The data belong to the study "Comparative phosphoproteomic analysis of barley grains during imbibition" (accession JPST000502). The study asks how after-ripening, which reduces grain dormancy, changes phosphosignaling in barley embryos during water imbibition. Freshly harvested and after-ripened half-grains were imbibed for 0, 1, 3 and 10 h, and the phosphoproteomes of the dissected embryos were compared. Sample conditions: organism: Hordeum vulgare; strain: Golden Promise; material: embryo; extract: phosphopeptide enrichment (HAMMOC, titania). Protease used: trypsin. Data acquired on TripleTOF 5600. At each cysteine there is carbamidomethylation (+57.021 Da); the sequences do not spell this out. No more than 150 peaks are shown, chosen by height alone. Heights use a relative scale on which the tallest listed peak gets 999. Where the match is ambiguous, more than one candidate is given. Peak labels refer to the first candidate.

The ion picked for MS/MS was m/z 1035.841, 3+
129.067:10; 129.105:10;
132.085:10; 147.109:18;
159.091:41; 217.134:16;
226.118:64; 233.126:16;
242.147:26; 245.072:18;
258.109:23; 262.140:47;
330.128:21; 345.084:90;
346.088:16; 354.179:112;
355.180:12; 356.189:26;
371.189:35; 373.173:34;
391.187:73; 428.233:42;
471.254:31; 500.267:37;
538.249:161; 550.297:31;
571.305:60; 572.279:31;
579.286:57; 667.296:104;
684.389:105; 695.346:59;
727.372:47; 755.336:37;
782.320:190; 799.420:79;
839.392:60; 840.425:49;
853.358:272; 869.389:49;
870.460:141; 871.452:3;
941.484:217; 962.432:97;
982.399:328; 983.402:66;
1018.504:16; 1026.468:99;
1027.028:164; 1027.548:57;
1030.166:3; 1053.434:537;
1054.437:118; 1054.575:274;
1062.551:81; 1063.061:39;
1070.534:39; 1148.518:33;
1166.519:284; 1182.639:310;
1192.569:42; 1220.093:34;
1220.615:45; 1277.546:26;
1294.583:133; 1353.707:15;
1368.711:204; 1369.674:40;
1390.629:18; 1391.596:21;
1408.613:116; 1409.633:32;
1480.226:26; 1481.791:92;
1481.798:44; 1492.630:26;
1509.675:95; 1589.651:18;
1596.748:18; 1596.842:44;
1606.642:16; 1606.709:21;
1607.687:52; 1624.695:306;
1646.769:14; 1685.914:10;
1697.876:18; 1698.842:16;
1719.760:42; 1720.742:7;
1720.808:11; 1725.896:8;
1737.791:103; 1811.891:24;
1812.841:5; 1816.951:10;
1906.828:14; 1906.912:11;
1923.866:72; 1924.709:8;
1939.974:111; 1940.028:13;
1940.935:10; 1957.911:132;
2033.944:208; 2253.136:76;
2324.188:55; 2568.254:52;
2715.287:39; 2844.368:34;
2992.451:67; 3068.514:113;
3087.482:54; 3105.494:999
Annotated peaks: y2 +DK (262.140) | y3 +E (391.187) | y4 +F (538.249) | y5 +E (667.296) | y6 +D (782.320) | y7 +A (853.358) | y8 +E (982.399) | y9 +A (1053.434) | y10 +L (1166.519) | y11 +Q (1294.583) | y12 +N (1408.613) | y13 +T (1509.675) | y13++ (755.336) | y14 +D (1624.695) | y15 +L (1737.791) | y15++ (869.389) | y16 +W (1923.866) | y16++ (962.432) | y17++ +Q (1026.468) | b4 (500.267) | b5 +A (571.305) | b6 +I (684.389) | b7 +D (799.420) | b8 +A (870.460) | b9 +A (941.484) | b9++ (471.254) | b10 +I (1054.575) | b11 +Q (1182.639) | b12 +W (1368.711) | b13 +L (1481.798) | b14 +D (1596.842) | b15 +T (1697.876) | b16 +N (1811.891) | b17 +Q (1939.974) | b18++ +L (1027.028) | b19++ +A (1062.551) | b20 +E (2253.136) | b21 +A (2324.188) | b22++ +D (1220.093) | b23 +E (2568.254) | b24 +F (2715.287) | b25 +E (2844.368) | y3-H2O (373.173) | y10-H2O (1148.518) | y11-NH3 (1277.546) | y12-H2O (1390.629) | y12-NH3 (1391.596) | y13-NH3 (1492.630) | y14-H2O (1606.709) | y14-NH3 (1607.687) | y15-H2O (1719.760) | y15-NH3 (1720.742) | y16-NH3 (1906.828) | y17-H2O (2033.944) | b15-H2O++ (840.425) | b18-NH3++ (1018.504) | parent-NH3+++ (1030.166) | parent (3105.494) | int(DAA) (258.109) | int(EEA) (330.128) | int(AIDA) (371.189) | imm(W) (159.091) | y8 iso1 (983.402) | y9 iso1 (1054.437) | b19++ iso1 (1063.061)
Peptide: KIEEAIDAAIQWLDTNQLAEADEFEDK, highly likely, 90%
Elemental formula: C136H209N33O50
Explained intensity: 81%
Bonds covered: 22 of 26
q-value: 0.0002
Stretches of unproven order: K1-E4, D26-K27